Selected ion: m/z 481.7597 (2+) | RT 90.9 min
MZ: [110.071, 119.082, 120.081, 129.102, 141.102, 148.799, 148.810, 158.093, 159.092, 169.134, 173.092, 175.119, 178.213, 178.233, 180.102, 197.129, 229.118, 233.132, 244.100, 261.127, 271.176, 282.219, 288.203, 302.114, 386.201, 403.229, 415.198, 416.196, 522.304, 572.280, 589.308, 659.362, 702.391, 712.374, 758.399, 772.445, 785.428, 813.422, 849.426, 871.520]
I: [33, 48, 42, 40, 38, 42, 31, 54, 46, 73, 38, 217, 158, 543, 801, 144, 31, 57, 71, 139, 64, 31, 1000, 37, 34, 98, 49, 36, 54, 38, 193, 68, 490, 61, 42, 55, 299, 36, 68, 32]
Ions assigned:
y2 288.203
y5 702.391
y6-64 785.428
y1 175.119
y4 589.308
b2-64 197.129
b2 261.127
y3 403.229
y6 849.426
y2-17 271.176
a2 233.132
y1-17 158.093
LWD internal 415.198
imm. W 159.092
y4-17 572.280
WD internal 302.114
y3-17 386.201
DL internal 229.118
Proposed sequence: IM(+15.99)LWDLR (confident, 99%)
Formula: C44H71N11O11S
Mass error: -0.7 ppm
Share of listed intensity explained: 56%
Backbone bonds with an ion: 6 of 6
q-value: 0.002
Measured neutral mass: 961.505 Da

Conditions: The sample was taken from Arabidopsis thaliana. The study asks whether the Arabidopsis histone chaperone ASF1 works with the HIRA (H3.3) or CAF-1 (H3.1) deposition pathway. Immunoprecipitation-mass spectrometry of tagged ASF1A and ASF1B from inflorescences identified interacting proteins, alongside genetic, chromatin and transcriptomic analyses of asf1 mutants. Conditions of this sample: strain: Col-0; method: IP-MS, 140 min gradient, Orbitrap. The digest was prepared with trypsin. The fragments were produced by HCD.